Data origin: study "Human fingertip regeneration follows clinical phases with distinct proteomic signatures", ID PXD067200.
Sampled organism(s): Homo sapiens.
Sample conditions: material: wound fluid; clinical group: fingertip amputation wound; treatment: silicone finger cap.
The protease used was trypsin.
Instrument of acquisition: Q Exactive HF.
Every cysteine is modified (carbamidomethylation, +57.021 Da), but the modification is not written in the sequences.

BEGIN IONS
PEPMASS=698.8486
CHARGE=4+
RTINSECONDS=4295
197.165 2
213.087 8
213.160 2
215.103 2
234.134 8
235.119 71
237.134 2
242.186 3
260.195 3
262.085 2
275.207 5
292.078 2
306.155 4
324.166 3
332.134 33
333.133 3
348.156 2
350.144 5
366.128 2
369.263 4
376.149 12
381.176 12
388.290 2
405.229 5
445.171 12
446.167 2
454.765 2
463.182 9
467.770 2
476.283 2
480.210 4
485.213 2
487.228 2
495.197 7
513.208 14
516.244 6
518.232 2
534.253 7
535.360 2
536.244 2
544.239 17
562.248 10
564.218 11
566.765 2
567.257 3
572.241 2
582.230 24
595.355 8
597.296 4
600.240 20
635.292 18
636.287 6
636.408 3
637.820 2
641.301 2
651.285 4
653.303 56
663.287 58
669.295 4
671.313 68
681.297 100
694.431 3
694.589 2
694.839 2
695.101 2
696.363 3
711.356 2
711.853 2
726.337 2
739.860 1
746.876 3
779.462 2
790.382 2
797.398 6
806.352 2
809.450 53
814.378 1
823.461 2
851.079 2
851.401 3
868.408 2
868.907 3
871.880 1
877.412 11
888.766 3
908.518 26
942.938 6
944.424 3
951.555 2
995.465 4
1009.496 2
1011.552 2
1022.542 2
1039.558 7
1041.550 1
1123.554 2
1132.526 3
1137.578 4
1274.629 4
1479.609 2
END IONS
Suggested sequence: LVRPEVDVMCTAFHD[Methyl]NEETFLKK
Assignment confidence: 50%
Competing matches: LVRPEVDVMCTAFHDNEE[Methyl]TFLKK (30%)
Annotated peaks for the first candidate:
b7: 809.450
b8: 908.518
y14(2+): 877.412
b5: 595.355
b9: 1039.558
y13(2+): 797.398
y15(2+): 942.938
y2: 275.207
b7(2+): 405.229
y9: 1137.578
y10: 1274.629
b3: 369.263
y12(2+): 746.876
b6: 694.431
y14-NH3(2+): 868.907
y5: 636.408
b8(2+): 454.765
b2: 213.160
p-NH3(4+): 694.589
y4: 535.360
y11(2+) isotope: 711.853
y14-H2O(2+): 868.408
y3: 388.290
p-NH3(4+) isotope: 694.839
y10(2+): 637.820
b9-NH3: 1022.542
y11(2+): 711.356